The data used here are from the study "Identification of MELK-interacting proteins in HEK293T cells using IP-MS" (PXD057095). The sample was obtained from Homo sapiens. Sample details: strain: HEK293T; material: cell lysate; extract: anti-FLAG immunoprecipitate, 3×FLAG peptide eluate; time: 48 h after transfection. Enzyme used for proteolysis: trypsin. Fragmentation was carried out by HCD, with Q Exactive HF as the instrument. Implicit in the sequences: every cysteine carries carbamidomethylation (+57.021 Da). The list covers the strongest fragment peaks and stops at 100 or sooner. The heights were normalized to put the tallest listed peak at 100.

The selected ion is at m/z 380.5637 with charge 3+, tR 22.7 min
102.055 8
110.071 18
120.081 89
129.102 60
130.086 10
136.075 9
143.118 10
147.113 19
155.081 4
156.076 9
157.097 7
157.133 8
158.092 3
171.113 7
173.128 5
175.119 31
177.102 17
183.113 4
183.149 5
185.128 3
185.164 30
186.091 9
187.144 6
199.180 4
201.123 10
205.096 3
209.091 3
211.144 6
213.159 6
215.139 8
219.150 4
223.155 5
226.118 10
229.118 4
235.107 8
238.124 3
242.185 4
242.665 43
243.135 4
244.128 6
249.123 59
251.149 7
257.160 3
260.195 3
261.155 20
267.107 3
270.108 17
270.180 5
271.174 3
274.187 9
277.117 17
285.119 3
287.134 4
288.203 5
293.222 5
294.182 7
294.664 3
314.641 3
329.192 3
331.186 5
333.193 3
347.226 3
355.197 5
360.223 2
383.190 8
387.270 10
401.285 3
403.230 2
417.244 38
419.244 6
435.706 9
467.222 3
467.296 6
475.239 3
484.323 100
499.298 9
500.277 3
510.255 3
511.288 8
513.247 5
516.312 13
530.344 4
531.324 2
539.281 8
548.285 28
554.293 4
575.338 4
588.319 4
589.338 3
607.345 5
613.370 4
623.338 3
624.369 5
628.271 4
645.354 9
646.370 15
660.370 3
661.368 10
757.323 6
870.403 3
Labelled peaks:
| m/z | ion |
|---|---|
| 129.102 | y1-H2O |
| 130.086 | y1-NH3 |
| 147.113 | y1 |
| 242.185 | b2 |
| 244.128 | y2-NH3 |
| 261.155 | y2 |
| 360.223 | y3 |
| 417.244 | y4 |
| 511.288 | b5 |
| 516.312 | y5 |
| 607.345 | b6-NH3 |
| 624.369 | b6 |
ID: LKPGDLVGVNK (confidence 0.90)
Modifications: none
Formula: C51H90N14O15
Calculated monoisotopic mass: 1138.6710 Da
Precursor mass error: -1.5 ppm
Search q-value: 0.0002
Protein: 26S proteasome regulatory subunit 6A (PSMC3, P17980)
Protein positions: 145-155
Taxon: Homo sapiens
Order not shown by the fragments: L1-K2, P3-D5